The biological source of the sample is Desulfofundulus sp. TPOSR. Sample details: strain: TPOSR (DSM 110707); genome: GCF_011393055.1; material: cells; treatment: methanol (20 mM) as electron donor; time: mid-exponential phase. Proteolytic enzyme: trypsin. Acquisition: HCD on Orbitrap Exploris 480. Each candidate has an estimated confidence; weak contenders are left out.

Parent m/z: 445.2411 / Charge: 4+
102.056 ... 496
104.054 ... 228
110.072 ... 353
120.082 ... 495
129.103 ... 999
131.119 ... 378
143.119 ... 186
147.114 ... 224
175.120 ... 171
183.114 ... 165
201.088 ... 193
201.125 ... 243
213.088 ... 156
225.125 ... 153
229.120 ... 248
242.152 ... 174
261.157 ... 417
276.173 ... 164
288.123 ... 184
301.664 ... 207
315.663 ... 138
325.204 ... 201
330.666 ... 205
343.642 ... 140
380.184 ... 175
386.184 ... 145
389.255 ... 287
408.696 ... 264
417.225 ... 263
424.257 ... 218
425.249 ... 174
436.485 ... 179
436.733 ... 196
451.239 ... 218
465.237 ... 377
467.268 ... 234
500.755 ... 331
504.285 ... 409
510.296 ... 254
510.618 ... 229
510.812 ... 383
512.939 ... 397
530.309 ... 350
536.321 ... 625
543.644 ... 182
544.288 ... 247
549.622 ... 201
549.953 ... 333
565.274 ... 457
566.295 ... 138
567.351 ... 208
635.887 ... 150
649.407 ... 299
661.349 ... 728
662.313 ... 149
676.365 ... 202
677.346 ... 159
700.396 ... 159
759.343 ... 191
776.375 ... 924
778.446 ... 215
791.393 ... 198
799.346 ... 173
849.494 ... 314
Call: LQHNHEGLAELFKNK
P(correct): 0.99
Alternatives: none close
Molecular formula: C79H124N24O23
Precursor error: +4.6 ppm
Explained intensity: 46%
Cleavages seen: 11 of 14
Precursor neutral mass: 1776.935 Da
Peptide ends: one end was not made by the enzyme
Order not shown by the fragments: L1-Q2, H3-H5
Peak annotations:
102.056 ... 496 <Imm-E>
104.054 ... 228 <?>
110.072 ... 353 <Imm-H>
120.082 ... 495 <Imm-F>
129.103 ... 999 <y1-H2O>
131.119 ... 378 <?>
143.119 ... 186 <?>
147.114 ... 224 <y1>
175.120 ... 171 <?>
183.114 ... 165 <?>
201.088 ... 193 <?>
201.125 ... 243 <?>
213.088 ... 156 <?>
225.125 ... 153 <b2-NH3>
229.120 ... 248 <?>
242.152 ... 174 <b2>
261.157 ... 417 <y2>
276.173 ... 164 <?>
288.123 ... 184 <?>
301.664 ... 207 <?>
315.663 ... 138 <b5++>
325.204 ... 201 <y5++>
330.666 ... 205 <?>
343.642 ... 140 <?>
380.184 ... 175 <b6++>
386.184 ... 145 <?>
389.255 ... 287 <y3>
408.696 ... 264 <b7++>
417.225 ... 263 <?>
424.257 ... 218 <?>
425.249 ... 174 <y7++>
436.485 ... 179 <?>
436.733 ... 196 <?>
451.239 ... 218 <?>
465.237 ... 377 <b8++>
467.268 ... 234 <?>
500.755 ... 331 <b9++>
504.285 ... 409 <?>
510.296 ... 254 <y9++>
510.618 ... 229 <?>
510.812 ... 383 <?>
512.939 ... 397 <y13+++>
530.309 ... 350 <?>
536.321 ... 625 <y4>
543.644 ... 182 <?>
544.288 ... 247 <?>
549.622 ... 201 <?>
549.953 ... 333 <?>
565.274 ... 457 <b10++>
566.295 ... 138 <?>
567.351 ... 208 <?>
635.887 ... 150 <?>
649.407 ... 299 <y5>
661.349 ... 728 <?>
662.313 ... 149 <?>
676.365 ... 202 <?>
677.346 ... 159 <?>
700.396 ... 159 <?>
759.343 ... 191 <b6>
776.375 ... 924 <?>
778.446 ... 215 <y6>
791.393 ... 198 <?>
799.346 ... 173 <b7-NH3>
849.494 ... 314 <y7>